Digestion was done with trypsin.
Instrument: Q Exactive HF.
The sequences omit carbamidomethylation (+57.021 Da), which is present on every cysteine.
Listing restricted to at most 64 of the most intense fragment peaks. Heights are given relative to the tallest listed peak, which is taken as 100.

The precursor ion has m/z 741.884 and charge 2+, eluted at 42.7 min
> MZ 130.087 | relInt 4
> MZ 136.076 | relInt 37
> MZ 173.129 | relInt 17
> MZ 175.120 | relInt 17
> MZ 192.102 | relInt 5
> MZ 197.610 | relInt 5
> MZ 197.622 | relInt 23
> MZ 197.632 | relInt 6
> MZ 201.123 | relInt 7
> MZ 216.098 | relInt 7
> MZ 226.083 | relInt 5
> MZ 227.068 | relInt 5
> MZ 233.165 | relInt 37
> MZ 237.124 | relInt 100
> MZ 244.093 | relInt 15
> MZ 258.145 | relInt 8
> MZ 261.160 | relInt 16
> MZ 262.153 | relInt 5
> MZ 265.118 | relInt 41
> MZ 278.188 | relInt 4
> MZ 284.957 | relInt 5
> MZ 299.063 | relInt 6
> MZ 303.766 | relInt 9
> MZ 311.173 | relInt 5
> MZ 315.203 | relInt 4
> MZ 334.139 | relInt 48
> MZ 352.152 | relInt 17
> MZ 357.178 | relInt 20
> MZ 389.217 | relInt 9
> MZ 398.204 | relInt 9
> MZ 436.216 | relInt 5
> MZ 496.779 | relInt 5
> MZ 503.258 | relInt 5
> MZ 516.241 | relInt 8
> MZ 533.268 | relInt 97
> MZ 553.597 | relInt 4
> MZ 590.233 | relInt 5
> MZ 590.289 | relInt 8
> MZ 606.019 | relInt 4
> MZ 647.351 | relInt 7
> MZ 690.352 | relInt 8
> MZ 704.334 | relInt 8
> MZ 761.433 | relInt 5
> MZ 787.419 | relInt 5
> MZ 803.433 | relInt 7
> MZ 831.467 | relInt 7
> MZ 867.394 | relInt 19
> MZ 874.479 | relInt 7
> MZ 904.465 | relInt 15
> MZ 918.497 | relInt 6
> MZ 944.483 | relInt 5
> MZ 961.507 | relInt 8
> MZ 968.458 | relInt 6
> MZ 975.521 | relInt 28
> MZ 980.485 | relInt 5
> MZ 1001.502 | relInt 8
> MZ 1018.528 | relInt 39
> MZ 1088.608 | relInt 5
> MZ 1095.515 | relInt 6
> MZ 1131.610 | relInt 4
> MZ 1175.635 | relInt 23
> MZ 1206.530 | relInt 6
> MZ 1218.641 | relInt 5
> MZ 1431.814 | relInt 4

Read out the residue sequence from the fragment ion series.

A precursor at m/z 741.884 with charge 2+ means a neutral mass of 1481.753 Da.

With water plus a proton (19.018) as the starting point, the y ladder from the C-terminus reads:
y1 175.120: +156.102 = R
y2 262.153: +87.033 = S
y4 436.216: +174.063 = perhaps S + S
y5 533.268: +97.052 = P
y6 690.352: +157.084 = R(+0.98)
y7 803.433: +113.081 = L/I
y8 874.479: +71.046 = A
y9 961.507: +87.028 = S
y10 1018.528: +57.021 = G
y11 1131.610: +113.082 = L/I
y12 1218.641: +87.031 = S
Intact peptide (MH+) less the final y ion: 264.12 = a gap (could be T + Y, in either order)

b fragments, read from the N-terminus, starting with one proton (1.007):
b2 265.118: +264.111 = a gap (could be T + Y, in either order)
b3 352.152: +87.034 = S

These singly charged ions give only part of the sequence: <264.111>SLGSALR(cit)P<174.063>SR. Any L could be I.

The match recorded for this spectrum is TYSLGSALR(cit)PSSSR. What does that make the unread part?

264.111: TY, 264.111 by calculation
174.063: SS, 174.064 by calculation
Calculated mass 1481.747 Da; observed 1481.753 Da.

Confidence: 0.90
Peak annotations: 237.124: a2+ | 533.268: y5+ | 334.139: b3-H2O+ | 265.118: b2+ | 1018.528: y10+ | 136.076: Imm-Y | 352.152: b3+ | 173.129: int SL-CO | 175.120: y1+ | 516.241: y5-NH3+ | 690.352: y6+ | 1001.502: y10-NH3+ | 961.507: y9+ | 258.145: int SLG | 803.433: y7+ | 874.479: y8+ | 201.123: int SL | 216.098: int GSA | 1218.641: y12+ | 944.483: y9-NH3+ | 436.216: y4+ | 262.153: y2+ | 1131.610: y11+